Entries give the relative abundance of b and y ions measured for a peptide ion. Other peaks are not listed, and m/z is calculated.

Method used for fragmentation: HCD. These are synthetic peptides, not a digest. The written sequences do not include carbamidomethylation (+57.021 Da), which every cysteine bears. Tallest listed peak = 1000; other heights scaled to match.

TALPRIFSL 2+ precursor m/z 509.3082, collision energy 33
<peaks>
132.102 / 70 = y1
173.092 / 400 = b2
219.134 / 80 = y2
286.176 / 30 = b3
366.724 / 30 = y6 2+
423.266 / 20 = y7 2+
539.330 / 20 = b5
635.388 / 30 = y5
652.414 / 20 = b6
732.440 / 1000 = y6
799.482 / 50 = b7
845.524 / 280 = y7
886.515 / 40 = b8
916.561 / 60 = y8
</peaks>

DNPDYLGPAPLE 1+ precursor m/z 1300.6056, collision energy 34
<peaks>
230.077 / 80 = b2
261.145 / 50 = y2
327.130 / 20 = b3
358.197 / 1000 = y3
429.234 / 60 = y4
442.157 / 120 = b4
526.287 / 130 = y5
583.309 / 140 = y6
605.220 / 70 = b5
696.393 / 40 = y7
718.304 / 30 = b6
775.326 / 20 = b7
943.416 / 10 = b9
1071.536 / 10 = y10
</peaks>

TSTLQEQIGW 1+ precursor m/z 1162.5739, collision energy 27
<peaks>
189.087 / 10 = b2
205.097 / 60 = y1
262.119 / 140 = y2
290.135 / 100 = b3
375.203 / 140 = y3
403.219 / 180 = b4
503.261 / 210 = y4
531.277 / 450 = b5
632.304 / 160 = y5
660.320 / 550 = b6
760.362 / 180 = y6
788.378 / 1000 = b7
901.463 / 930 = b8
958.484 / 190 = b9
974.494 / 20 = y8
</peaks>

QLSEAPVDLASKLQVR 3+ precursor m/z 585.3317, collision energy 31
<peaks>
175.119 / 50 = y1
242.150 / 80 = b2
274.187 / 30 = y2
322.216 / 20 = y5 2+
329.182 / 20 = b3
365.732 / 50 = y6 2+
401.251 / 60 = y7 2+
402.246 / 70 = y3
457.793 / 120 = y8 2+
515.330 / 250 = y4
564.840 / 60 = y10 2+
613.367 / 1000 = y11 2+
643.425 / 90 = y5
648.885 / 480 = y12 2+
713.407 / 70 = y13 2+
730.457 / 340 = y6
756.923 / 360 = y14 2+
801.494 / 290 = y7
813.465 / 30 = y15 2+
914.578 / 100 = y8
1029.605 / 190 = y9
1128.674 / 50 = y10
1225.726 / 80 = y11
</peaks>

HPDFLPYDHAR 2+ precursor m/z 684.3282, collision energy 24
<peaks>
175.119 / 30 = y1
235.119 / 670 = b2
246.156 / 10 = y2
350.146 / 60 = b3
383.215 / 310 = y3
497.214 / 50 = b4
509.759 / 20 = y8 2+
567.272 / 20 = y9 2+
610.298 / 120 = b5
615.799 / 1000 = y10 2+
758.358 / 470 = y6
871.442 / 70 = y7
985.441 / 140 = b8
1018.510 / 210 = y8
1133.537 / 540 = y9
1193.537 / 20 = b10
1230.590 / 260 = y10
</peaks>

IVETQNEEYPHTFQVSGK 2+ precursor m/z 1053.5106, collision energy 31
<peaks>
147.113 / 40 = y1
204.134 / 200 = y2
213.160 / 580 = b2
291.166 / 530 = y3
342.202 / 140 = b3
390.235 / 260 = y4
443.250 / 100 = b4
518.293 / 120 = y5
571.309 / 100 = b5
665.362 / 250 = y6
766.409 / 280 = y7
882.913 / 160 = y15 2+
903.468 / 130 = y8
1000.521 / 1000 = y9
1163.584 / 250 = y10
1292.627 / 180 = y11
1421.670 / 190 = y12
1535.713 / 240 = y13
</peaks>

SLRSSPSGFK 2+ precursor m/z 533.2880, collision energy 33
<peaks>
147.113 / 540 = y1
201.123 / 60 = b2
294.181 / 210 = y2
351.203 / 120 = y3
357.224 / 50 = b3
386.701 / 70 = b8 2+
433.230 / 20 = y8 2+
438.235 / 50 = y4
444.257 / 20 = b4
460.235 / 20 = b9 2+
489.772 / 30 = y9 2+
531.289 / 210 = b5
535.287 / 120 = y5
622.320 / 30 = y6
709.352 / 110 = y7
715.373 / 190 = b7
772.395 / 1000 = b8
865.453 / 40 = y8
919.463 / 570 = b9
</peaks>